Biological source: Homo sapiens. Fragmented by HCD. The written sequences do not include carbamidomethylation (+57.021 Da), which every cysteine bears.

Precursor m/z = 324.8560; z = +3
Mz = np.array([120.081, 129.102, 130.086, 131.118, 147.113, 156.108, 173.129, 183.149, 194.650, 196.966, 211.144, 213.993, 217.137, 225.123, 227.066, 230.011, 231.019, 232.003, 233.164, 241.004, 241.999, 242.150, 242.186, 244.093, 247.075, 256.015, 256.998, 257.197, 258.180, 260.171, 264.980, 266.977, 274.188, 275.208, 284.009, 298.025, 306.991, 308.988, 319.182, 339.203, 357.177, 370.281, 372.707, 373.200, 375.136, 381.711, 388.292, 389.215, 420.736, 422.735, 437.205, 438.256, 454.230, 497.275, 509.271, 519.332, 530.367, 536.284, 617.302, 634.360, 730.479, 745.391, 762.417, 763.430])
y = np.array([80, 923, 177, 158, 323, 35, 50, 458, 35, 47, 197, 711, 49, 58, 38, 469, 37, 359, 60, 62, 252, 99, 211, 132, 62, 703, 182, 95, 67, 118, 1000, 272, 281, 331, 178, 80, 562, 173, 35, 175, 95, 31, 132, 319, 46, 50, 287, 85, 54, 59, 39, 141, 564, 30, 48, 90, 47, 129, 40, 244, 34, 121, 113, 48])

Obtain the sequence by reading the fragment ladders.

Since the precursor at m/z 324.8560 has charge 3+, its neutral mass is 971.546 Da.

y ions, from the C-terminus, starting at water plus a proton (19.018):
y1 147.113: +128.095 = K
y2 275.208: +128.095 = K
y3 388.292: +113.084 = L/I
y4 519.332: +131.040 = M
y5 634.360: +115.028 = D
y6 762.417: +128.057 = Q
How far from the last y ion to MH+? 210.14 = a gap that could be L/I + P

Reading the b ions from the N-terminus, with a proton (1.007) as the start:
b2 211.144: +210.137 = a gap that could be L/I + P
b3 339.203: +128.059 = Q
b4 454.230: +115.027 = D

These singly charged ions give only part of the sequence: [210.137]QDMLKK. Mass does not tell L from I, so L stands for either.

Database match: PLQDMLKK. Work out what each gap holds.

- PL: calculated 210.137, observed 210.137
Whole peptide: calculated 971.547 Da, measured 971.546.

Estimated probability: 99%
Identified fragments:
* 147.11 = y1+
* 275.21 = y2+
* 388.29 = y3+
* 194.65 = y3++
* 519.33 = y4+
* 260.17 = y4++
* 634.36 = y5+
* 762.42 = y6+
* 381.71 = y6++
* 438.26 = y7++
* 211.14 = b2+
* 339.20 = b3+
* 454.23 = b4+
* 129.10 = y1-H2O+
* 130.09 = y1-NH3+
* 257.20 = y2-H2O+
* 258.18 = y2-NH3+
* 370.28 = y3-H2O+
* 745.39 = y6-NH3+
* 372.71 = y6-H2O++
* 373.20 = y6-NH3++
* 437.21 = b4-NH3+
* 183.15 = a2+
* 319.18 = prec-NH3+++
* 357.18 = internal-LQD
* 375.14 = internal-QDM